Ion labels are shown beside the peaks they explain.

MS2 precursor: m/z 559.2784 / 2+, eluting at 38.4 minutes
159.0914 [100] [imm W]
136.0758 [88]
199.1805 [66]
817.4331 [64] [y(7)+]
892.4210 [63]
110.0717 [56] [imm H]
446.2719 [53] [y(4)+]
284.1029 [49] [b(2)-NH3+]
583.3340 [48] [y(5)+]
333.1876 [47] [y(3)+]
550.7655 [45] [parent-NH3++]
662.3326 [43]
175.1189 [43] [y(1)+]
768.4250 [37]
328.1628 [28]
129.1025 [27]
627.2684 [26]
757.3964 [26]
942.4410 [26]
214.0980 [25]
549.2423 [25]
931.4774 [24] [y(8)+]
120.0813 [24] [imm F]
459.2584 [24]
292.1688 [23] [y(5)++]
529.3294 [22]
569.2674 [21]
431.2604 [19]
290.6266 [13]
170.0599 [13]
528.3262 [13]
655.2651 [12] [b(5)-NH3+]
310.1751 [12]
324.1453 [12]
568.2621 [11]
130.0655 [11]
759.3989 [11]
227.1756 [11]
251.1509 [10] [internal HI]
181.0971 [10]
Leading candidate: WNSFHIASR (0.99)
Modified residues: none
Error: -3.8 ppm
Intensity explained: 47%
Organism: Homo sapiens
Neutral mass: 1116.542 Da
Order taken from the database: S3-F4, A7-S8

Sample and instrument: Derived from Homo sapiens. Spectra were acquired by HCD fragmentation.